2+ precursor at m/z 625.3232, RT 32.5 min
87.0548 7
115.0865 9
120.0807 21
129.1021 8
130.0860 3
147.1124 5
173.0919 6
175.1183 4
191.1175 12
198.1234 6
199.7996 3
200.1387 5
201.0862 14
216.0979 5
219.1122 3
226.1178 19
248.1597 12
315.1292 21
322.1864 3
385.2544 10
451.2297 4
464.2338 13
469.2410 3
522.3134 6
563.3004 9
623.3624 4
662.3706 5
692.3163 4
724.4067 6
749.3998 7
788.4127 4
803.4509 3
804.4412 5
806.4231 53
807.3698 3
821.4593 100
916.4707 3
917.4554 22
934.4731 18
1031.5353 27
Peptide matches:
1) FAPQGSVVSETK	99%
Mods: none
Calculated mass: 1248.6350 Da
Precursor mass error: -2.5 ppm
Explained intensity: 53%
Bonds covered: 9 of 11
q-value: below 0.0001
Order not shown by the fragments: F1-A2, S9-E10
Fragment ions: y1 (147.1124), y2 (248.1597), y4 (464.2338), y5 (563.3004), y6 (662.3706), y7 (749.3998), y8 (806.4231), y9 (934.4731), y10 (1031.5353), b2 (219.1122), y1-H2O (129.1021), y1-NH3 (130.0860), y8-H2O (788.4127), y9-H2O (916.4707), y9-NH3 (917.4554), a2 (191.1175), PQ-CO internal (198.1234), PQ internal (226.1178), PQGSV internal (469.2410), Imm-F (120.0807)

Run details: This one is from Schistosoma mansoni. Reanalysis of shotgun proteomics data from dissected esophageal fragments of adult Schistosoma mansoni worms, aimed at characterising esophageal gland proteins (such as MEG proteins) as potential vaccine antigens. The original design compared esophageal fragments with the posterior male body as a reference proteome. Experimental condition: material: esophageal fragment of adult worm; time: adult, 45 days after mouse infection. Digestion enzyme: trypsin. Instrument = Q Exactive HF.